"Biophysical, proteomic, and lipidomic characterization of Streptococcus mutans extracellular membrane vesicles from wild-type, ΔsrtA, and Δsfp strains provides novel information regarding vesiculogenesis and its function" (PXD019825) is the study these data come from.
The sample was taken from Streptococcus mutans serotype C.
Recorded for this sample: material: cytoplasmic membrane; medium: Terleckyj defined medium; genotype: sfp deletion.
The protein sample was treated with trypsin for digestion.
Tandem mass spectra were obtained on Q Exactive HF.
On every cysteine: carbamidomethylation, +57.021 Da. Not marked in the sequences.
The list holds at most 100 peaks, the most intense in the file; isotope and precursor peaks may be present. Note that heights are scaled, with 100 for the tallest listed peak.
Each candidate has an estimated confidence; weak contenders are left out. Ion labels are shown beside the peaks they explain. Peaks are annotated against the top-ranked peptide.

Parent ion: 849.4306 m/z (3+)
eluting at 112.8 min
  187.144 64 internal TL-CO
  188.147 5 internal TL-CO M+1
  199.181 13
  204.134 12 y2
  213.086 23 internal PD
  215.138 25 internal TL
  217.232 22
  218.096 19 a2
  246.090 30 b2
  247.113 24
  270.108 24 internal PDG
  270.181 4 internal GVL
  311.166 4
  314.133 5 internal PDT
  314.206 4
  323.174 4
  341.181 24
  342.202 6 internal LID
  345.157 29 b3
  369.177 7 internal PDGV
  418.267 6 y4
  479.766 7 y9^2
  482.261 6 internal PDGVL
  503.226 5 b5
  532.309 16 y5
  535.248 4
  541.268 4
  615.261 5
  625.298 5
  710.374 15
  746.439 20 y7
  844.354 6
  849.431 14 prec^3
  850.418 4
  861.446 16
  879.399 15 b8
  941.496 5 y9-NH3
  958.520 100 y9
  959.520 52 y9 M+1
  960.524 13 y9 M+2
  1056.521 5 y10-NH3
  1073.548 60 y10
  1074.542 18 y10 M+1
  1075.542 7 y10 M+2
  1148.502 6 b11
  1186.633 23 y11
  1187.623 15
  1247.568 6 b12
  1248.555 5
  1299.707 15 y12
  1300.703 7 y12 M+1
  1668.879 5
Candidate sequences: {"NMVGTFTQPDGVLIDPDTLNTLGK": "99%"}
Modifications: none | Elemental formula: C111H180N28O38S | Theoretical neutral mass: 2545.2734 Da | Intensity explained: 79% | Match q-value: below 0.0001 | Source protein: 3-dehydroquinate synthase (aroB, Q8DUW2) | Residues: 152-175 | Species: Streptococcus mutans | Neutral mass: 2545.270 Da